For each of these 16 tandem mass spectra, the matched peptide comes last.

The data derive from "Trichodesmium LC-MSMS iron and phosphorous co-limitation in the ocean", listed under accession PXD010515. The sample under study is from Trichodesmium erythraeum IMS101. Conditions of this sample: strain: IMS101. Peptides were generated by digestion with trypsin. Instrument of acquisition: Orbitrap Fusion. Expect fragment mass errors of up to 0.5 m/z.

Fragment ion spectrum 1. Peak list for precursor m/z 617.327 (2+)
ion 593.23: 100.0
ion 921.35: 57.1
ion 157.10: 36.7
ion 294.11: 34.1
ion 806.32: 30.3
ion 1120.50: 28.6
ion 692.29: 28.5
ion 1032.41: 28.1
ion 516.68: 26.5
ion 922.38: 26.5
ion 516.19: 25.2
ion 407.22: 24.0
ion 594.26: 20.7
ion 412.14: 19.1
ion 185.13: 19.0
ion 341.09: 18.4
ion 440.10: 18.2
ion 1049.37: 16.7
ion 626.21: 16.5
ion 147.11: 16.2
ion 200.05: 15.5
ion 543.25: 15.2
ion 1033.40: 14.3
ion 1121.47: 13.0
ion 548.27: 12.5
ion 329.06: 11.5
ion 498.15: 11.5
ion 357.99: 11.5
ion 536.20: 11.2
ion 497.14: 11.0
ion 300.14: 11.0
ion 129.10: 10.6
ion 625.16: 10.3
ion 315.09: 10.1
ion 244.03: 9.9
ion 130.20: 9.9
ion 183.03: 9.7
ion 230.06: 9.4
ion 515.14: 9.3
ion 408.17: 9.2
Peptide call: IAQDNVGELFK, probability 0.99
Fragment annotation:
147.11,y1
294.11,y2
407.22,y3
536.20,y4
593.23,y5
692.29,y6
806.32,y7
921.35,y8
1049.37,y9
1120.50,y10
185.13,b2
129.10,y1-18
1032.41,y9-17
516.19,y9-18(2+)
157.10,a2
408.17,y3+i
594.26,y5+i
1033.40,y9-17+i
1121.47,y10+i

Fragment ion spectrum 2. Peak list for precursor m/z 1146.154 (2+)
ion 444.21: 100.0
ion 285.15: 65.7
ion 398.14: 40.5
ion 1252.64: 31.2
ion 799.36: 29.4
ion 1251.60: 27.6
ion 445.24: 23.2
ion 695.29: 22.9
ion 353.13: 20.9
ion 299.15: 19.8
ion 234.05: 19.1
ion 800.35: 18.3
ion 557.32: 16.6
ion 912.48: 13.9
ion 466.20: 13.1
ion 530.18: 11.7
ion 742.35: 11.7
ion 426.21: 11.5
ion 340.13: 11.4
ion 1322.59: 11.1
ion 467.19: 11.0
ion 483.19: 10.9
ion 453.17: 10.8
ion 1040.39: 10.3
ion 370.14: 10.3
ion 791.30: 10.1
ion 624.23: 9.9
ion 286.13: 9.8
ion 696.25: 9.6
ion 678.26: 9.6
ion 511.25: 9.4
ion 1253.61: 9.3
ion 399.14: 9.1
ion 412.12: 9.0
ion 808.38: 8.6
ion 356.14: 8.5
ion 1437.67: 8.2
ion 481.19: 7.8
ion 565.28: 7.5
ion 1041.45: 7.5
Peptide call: VGQLITSGVNAPLEIGNALPLSK, probability 0.99
Fragment annotation:
234.05,y2
444.21,y4
557.32,y5
742.35,y7
799.36,y8
912.48,y9
1251.60,y12
1322.59,y13
285.15,b3
398.14,b4
511.25,b5
1040.39,b11
426.21,y4-18
370.14,a4
483.19,a5
399.14,b4+i
445.24,y4+i
800.35,y8+i

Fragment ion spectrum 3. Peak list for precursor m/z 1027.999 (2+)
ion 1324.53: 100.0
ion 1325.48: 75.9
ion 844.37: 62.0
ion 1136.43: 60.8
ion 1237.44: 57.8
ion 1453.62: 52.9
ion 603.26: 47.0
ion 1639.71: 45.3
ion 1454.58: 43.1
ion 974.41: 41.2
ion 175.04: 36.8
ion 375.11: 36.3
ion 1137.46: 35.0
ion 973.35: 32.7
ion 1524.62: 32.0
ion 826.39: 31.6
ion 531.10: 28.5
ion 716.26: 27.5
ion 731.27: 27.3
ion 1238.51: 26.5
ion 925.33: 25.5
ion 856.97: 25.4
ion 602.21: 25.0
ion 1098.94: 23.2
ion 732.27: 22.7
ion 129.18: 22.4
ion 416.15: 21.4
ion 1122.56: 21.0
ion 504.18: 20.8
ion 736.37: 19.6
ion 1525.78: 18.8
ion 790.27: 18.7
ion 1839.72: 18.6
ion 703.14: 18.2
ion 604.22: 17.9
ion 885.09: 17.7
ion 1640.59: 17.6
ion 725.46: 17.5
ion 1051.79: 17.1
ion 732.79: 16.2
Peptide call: KSAEDAESTYEQIVESIR, probability 0.99
Fragment annotation:
175.04,y1
375.11,y3
504.18,y4
603.26,y5
716.26,y6
844.37,y7
973.35,y8
1136.43,y9
1237.44,y10
1324.53,y11
1453.62,y12
1524.62,y13
1639.71,y14
885.09,y15(2+)
1839.72,y16
416.15,b4
531.10,b5
602.21,b6
731.27,b7
826.39,y7-18
703.14,a7
790.27,a8
604.22,y5+i
1137.46,y9+i
1238.51,y10+i
1325.48,y11+i
1454.58,y12+i
1525.78,y13+i
1640.59,y14+i

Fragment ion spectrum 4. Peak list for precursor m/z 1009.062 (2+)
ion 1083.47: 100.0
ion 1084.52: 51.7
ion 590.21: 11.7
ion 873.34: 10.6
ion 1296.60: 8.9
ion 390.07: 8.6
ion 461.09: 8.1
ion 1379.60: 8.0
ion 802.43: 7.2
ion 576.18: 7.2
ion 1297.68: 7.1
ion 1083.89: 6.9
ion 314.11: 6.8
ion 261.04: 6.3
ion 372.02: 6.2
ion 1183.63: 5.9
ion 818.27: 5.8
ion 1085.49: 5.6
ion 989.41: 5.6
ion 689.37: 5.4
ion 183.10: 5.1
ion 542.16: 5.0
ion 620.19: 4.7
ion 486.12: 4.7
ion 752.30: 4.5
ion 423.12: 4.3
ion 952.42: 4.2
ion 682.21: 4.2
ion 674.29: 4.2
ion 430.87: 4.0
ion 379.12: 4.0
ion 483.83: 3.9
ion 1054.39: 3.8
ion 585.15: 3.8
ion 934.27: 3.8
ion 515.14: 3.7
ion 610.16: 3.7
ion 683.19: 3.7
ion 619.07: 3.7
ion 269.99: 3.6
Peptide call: FLAELM[Oxidation]NVPIAIVSLGASR, probability 0.99
Fragment annotation:
390.07,y4
590.21,y6
689.37,y7
802.43,y8
873.34,y9
1083.47,y11
542.16,y11(2+)
1296.60,y13
261.04,b2
461.09,b4
934.27,b8
372.02,y4-18
486.12,y5-17
314.11,b3-18
818.27,b7-17
1297.68,y13+i

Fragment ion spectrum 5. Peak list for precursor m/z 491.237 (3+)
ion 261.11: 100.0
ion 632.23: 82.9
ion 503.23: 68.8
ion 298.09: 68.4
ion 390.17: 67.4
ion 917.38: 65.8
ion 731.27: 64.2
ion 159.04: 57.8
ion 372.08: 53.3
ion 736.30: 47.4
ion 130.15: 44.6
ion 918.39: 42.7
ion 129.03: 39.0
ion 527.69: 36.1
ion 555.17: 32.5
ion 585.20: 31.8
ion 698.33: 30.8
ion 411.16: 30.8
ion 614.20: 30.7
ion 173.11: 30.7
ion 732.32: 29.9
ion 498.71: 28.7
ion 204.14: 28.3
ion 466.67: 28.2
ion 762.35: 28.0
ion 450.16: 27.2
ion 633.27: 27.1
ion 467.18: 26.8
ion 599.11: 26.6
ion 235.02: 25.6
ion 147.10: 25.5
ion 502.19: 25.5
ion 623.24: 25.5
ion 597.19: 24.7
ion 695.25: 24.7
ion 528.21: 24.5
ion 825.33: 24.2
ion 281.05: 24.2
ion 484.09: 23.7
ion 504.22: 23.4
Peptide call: GSLC[Carbamidomethyl]HWVEIEGGK, probability 0.99
Fragment annotation:
147.10,y1
204.14,y2
261.11,y3
390.17,y4
503.23,y5
632.23,y6
731.27,y7
917.38,y8
527.69,y9(2+)
555.17,b5
129.03,y1-18
450.16,y8-18(2+)
597.19,b10-18(2+)
159.04,immonium W
504.22,y5+i
633.27,y6+i
732.32,y7+i
918.39,y8+i

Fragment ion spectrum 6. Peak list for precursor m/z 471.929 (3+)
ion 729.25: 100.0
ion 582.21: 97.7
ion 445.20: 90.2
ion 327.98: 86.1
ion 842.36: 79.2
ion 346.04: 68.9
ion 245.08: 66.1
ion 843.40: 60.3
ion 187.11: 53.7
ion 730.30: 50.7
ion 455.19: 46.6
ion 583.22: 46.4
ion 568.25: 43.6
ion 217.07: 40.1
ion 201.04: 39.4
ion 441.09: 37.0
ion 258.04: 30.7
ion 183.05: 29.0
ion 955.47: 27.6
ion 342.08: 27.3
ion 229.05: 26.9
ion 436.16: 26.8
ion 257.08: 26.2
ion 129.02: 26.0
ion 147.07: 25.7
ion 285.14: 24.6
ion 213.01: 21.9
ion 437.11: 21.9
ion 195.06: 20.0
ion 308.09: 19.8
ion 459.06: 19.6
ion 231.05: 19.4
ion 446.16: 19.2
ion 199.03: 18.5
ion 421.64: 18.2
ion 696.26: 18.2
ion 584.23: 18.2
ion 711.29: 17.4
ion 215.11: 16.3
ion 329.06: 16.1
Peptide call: IDETIIFHGLQK, probability 0.99
Fragment annotation:
147.07,y1
445.20,y4
582.21,y5
729.25,y6
842.36,y7
421.64,y7(2+)
955.47,y8
229.05,b2
459.06,b4
129.02,y1-18
257.08,y2-18
258.04,y2-17
441.09,b4-18
201.04,a2
446.16,y4+i
583.22,y5+i
730.30,y6+i

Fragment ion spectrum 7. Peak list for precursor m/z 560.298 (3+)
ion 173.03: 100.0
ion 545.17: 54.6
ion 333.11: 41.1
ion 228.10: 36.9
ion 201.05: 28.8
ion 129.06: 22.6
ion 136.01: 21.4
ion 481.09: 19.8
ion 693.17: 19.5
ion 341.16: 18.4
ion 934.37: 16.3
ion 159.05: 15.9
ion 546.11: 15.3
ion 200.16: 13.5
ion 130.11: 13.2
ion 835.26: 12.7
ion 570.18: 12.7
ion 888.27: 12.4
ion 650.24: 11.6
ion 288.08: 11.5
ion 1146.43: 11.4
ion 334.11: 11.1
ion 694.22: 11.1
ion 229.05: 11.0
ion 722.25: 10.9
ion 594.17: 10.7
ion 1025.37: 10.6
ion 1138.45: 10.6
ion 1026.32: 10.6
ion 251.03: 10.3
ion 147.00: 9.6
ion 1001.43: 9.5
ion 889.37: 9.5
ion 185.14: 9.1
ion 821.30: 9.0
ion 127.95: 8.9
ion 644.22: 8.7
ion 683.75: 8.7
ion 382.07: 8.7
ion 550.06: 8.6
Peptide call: TVINIIHDEVPDWK, probability 0.99
Fragment annotation:
147.00,y1
333.11,y2
545.17,y4
644.22,y5
888.27,y7
1025.37,y8
1138.45,y9
570.18,y9(2+)
683.75,y11(2+)
201.05,b2
129.06,y1-18
173.03,a2
159.05,immonium W
546.11,y4+i

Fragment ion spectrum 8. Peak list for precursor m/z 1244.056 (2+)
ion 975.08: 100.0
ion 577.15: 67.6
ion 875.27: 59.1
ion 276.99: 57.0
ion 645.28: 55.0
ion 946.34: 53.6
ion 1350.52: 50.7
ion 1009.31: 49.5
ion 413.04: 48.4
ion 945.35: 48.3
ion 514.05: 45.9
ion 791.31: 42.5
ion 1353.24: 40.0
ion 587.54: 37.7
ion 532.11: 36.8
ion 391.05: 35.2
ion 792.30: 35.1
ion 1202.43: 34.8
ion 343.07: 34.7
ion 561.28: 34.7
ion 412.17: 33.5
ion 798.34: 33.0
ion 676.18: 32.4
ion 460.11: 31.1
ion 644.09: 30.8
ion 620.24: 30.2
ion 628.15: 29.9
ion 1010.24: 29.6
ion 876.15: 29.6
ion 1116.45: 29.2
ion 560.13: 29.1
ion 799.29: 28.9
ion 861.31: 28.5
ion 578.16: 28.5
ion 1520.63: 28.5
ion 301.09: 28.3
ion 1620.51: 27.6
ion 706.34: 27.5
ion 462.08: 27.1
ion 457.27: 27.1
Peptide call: FENADIITDSDSAVAM[Oxidation]GNYYFK, probability 0.90
Fragment annotation:
457.27,y3
620.24,y4
791.31,y6
1009.31,y8
276.99,b2
391.05,b3
462.08,b4
577.15,b5
560.13,b5-17
578.16,b5+i
1010.24,y8+i

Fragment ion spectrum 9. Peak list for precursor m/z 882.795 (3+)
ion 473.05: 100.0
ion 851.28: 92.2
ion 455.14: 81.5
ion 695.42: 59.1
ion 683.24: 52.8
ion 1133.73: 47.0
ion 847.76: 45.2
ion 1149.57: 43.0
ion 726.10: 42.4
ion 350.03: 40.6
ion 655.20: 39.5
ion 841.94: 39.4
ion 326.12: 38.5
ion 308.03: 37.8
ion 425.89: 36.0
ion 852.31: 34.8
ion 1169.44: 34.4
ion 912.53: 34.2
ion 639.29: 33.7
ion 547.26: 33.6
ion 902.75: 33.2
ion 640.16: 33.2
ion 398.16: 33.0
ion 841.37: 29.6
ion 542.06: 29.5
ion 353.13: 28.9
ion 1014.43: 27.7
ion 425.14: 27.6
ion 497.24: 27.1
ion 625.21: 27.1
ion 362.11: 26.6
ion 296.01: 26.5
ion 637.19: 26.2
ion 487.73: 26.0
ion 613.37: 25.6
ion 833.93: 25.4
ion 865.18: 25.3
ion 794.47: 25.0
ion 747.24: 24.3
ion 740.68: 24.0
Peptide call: [Gln->pyro-Glu]-QTIM[Oxidation]PLLSEVSDIAQAVGAVNTVYK, probability 0.90
Fragment annotation:
362.11,y6(2+)
794.47,y7
851.28,y8
1149.57,y11
326.12,b3
473.05,b4
683.24,b6
1169.44,b23(2+)
308.03,b3-18
455.14,b4-18
852.31,y8+i

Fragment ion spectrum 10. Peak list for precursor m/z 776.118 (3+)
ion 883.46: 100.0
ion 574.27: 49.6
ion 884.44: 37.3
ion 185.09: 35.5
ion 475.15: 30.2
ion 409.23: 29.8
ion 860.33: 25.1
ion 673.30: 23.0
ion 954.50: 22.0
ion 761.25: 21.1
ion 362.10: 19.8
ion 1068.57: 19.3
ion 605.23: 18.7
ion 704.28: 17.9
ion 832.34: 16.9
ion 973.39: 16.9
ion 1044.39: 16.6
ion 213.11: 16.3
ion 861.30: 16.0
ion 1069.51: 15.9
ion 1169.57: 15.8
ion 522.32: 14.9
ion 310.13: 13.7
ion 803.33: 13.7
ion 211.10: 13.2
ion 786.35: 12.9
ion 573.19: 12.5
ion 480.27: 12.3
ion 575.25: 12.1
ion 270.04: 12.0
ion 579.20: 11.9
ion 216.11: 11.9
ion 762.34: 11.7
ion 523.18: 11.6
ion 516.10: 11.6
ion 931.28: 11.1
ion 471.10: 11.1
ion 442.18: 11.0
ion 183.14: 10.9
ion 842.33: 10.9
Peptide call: VLGSFEAVGIAITNAPLVVLTNK, probability 0.99
Fragment annotation:
362.10,y3
475.15,y4
574.27,y5
673.30,y6
786.35,y7
883.46,y8
442.18,y8(2+)
954.50,y9
1068.57,y10
1169.57,y11
213.11,b2
270.04,b3
704.28,b7
803.33,b8
860.33,b9
973.39,b10
1044.39,b11
579.20,b12(2+)
842.33,b9-18
185.09,a2
605.23,a6
832.34,a9
575.25,y5+i
861.30,b9+i
884.44,y8+i
1069.51,y10+i

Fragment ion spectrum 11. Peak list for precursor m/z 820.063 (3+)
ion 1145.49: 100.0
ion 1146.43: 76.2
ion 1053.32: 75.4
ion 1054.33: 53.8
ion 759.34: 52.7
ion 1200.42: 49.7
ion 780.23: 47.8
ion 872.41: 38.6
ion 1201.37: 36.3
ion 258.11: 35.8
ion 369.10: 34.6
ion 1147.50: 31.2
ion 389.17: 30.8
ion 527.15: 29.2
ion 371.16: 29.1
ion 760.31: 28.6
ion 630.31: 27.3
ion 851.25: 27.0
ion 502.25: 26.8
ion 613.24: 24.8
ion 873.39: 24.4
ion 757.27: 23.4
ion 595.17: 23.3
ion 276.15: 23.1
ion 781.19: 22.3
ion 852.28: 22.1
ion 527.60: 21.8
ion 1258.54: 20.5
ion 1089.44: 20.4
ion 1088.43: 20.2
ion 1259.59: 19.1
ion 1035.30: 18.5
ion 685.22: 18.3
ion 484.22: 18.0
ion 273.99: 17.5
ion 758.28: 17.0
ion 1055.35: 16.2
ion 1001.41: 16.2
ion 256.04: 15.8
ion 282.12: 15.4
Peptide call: SGHSPEGQASDFLGSEIEQLIEK, probability 0.99
Fragment annotation:
276.15,y2
389.17,y3
502.25,y4
630.31,y5
759.34,y6
872.41,y7
1001.41,y8
1088.43,y9
1145.49,y10
1258.54,y11
1089.44,y20(2+)
282.12,b3
369.10,b4
595.17,b6
780.23,b8
851.25,b9
1053.32,b11
527.15,b11(2+)
1200.42,b12
258.11,y2-18
371.16,y3-18
484.22,y4-18
613.24,y5-17
1035.30,b11-18 or b20(2+)
760.31,y6+i
781.19,b8+i
873.39,y7+i
1054.33,b11+i
1146.43,y10+i
1201.37,b12+i
1259.59,y11+i

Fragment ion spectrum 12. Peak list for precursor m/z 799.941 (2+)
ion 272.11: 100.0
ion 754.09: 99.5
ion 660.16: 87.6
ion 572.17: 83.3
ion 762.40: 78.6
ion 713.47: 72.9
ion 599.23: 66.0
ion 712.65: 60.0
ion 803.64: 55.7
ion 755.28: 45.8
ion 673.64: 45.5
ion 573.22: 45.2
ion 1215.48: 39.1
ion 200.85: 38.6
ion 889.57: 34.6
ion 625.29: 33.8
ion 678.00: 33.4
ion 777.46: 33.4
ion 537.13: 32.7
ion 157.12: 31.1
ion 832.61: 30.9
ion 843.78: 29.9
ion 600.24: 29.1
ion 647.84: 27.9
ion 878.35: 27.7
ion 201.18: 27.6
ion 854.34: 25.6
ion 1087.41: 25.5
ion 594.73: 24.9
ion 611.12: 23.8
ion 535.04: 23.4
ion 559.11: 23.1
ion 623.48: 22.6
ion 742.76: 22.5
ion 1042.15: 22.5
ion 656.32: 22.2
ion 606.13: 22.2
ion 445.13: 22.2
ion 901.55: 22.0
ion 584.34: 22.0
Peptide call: SIALQADVTKPEQAK, probability 0.90
Fragment annotation:
572.17,y5
200.85,b2
272.11,b3
584.34,b6

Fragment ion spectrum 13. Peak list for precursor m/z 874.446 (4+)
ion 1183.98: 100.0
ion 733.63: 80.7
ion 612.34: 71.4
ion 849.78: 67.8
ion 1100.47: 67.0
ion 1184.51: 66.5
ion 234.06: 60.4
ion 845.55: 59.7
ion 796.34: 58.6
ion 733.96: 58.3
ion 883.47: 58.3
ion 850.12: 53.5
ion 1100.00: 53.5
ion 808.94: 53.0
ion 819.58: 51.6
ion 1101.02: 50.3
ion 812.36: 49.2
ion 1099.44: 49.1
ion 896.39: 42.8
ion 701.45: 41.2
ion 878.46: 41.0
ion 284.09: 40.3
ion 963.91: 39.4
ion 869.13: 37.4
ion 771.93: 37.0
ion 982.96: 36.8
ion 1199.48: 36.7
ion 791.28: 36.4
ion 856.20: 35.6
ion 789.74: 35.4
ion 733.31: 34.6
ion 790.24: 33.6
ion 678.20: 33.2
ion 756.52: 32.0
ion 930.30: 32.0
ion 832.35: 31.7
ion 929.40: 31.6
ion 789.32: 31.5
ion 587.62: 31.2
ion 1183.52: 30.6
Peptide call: VPGETNTDDLSPAPHATTRPDIPLHALAMLESK, probability 0.90
Fragment annotation:
234.06,y2
678.20,y6
791.28,y7
896.39,y16(2+)
982.96,y18(2+)
1100.00,y20(2+)
733.63,y20(3+)
1183.98,y22(2+)
789.74,y22(3+)
1100.47,y31(3+)
929.40,b9

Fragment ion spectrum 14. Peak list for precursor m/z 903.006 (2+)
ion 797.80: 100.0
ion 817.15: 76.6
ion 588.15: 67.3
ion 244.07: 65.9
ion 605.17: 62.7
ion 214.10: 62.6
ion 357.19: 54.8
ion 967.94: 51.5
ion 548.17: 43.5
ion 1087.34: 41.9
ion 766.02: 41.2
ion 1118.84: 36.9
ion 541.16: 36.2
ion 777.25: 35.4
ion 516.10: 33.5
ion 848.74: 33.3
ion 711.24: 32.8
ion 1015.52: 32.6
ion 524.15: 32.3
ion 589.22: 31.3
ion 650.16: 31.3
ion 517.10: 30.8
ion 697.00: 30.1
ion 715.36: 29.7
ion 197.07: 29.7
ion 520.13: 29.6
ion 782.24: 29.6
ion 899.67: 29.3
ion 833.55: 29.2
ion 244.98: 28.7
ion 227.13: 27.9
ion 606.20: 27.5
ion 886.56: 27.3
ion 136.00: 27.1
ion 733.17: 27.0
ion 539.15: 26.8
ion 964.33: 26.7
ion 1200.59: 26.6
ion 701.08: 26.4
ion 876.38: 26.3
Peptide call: QLSTELGSISYVAVLPK, probability 0.90
Fragment annotation:
244.07,y2
357.19,y3
876.38,y8
539.15,y10(2+)
782.24,y15(2+)
227.13,y2-17
541.16,b5-18
711.24,b7-18
214.10,a2
136.00,immonium Y

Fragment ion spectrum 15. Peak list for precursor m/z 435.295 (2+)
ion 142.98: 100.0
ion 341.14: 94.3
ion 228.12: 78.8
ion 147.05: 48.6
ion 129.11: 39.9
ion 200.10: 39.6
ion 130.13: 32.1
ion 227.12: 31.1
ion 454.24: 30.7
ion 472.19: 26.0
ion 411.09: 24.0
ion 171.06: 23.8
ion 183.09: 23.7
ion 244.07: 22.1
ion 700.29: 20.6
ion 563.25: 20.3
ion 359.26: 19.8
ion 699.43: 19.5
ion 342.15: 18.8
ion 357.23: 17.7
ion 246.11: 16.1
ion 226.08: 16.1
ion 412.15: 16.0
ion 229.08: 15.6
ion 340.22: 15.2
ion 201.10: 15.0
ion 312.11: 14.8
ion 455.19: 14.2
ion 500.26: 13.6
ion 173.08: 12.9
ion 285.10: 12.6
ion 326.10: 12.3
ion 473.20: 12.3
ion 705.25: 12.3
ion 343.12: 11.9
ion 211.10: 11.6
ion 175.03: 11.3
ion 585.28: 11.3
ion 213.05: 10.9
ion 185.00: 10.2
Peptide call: AVNIILVK, probability 0.99
Fragment annotation:
147.05,y1
246.11,y2
359.26,y3
472.19,y4
585.28,y5
699.43,y6
171.06,b2
285.10,b3
129.11,y1-18
228.12,y2-18
341.14,y3-18
142.98,a2

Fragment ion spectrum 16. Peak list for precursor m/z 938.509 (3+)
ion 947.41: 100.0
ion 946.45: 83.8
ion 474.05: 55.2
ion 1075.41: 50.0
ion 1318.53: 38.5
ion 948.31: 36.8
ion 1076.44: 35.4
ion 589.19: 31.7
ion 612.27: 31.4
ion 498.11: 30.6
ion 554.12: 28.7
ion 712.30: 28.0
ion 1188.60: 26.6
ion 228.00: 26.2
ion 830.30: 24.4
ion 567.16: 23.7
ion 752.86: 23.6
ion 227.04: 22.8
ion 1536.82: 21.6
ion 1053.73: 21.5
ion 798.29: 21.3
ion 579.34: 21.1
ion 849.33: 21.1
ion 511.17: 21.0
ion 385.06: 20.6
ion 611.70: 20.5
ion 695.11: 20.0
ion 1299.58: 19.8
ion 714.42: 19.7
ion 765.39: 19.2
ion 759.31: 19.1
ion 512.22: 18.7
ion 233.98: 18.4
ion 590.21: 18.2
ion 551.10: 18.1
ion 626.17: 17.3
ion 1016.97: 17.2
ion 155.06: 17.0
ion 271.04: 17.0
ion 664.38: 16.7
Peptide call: LLAQAGIPTGEINFAEIEPFLDSVIR, probability 0.90
Fragment annotation:
474.05,y4
589.19,y5
849.33,y7
946.45,y8
1075.41,y9
1188.60,y10
227.04,b2
554.12,b6
271.04,y2-17
1299.58,y11-18
759.31,y13-18(2+)
1016.97,y18-17(2+) or y18-18(2+)
1076.44,y9+i